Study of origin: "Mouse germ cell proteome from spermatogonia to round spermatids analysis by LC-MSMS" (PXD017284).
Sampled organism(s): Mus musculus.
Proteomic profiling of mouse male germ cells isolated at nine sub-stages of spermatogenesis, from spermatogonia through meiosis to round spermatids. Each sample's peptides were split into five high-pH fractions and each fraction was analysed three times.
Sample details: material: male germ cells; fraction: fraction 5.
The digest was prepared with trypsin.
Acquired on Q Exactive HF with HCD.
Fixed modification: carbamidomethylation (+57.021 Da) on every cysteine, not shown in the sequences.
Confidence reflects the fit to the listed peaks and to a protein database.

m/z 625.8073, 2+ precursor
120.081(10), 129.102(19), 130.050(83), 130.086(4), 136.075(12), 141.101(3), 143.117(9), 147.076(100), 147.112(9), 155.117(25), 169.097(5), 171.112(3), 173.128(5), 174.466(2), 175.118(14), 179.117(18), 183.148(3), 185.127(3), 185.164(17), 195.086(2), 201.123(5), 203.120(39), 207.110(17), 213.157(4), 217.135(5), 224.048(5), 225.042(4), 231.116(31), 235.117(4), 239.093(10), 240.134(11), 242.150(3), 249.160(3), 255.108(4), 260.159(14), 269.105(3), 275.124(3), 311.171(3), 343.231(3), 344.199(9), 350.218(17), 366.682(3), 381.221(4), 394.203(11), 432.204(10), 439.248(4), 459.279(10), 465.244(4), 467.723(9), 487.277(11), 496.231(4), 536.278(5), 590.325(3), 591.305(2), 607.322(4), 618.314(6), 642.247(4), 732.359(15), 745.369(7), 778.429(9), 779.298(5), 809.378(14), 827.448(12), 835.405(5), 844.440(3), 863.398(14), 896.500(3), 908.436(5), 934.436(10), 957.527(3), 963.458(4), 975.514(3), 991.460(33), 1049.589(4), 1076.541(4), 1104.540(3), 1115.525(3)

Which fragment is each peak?
147.076 y1
260.159 y2
213.157 b2
350.218 b3
487.277 b4
618.314 b5
732.359 b7
366.682 b7^2+
863.398 b8
432.204 b8^2+
934.436 b9
467.723 b9^2+
991.460 b10
496.231 b10^2+
1104.540 b11
130.050 y1-17
242.150 y2-18
185.164 a2
459.279 a4
590.325 a5
835.405 a8
963.458 a10
1076.541 a11
143.117 int(GL-28)
171.112 int(GL)
269.105 int(HM)
275.124 int(HH)

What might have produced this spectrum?
VLHHMGGMAGLQ
Estimated probability: 99%

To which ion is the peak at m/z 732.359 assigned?
Peak at m/z 732.359, assigned b7: the first 7 residues (VLHHMGG), charge 1+.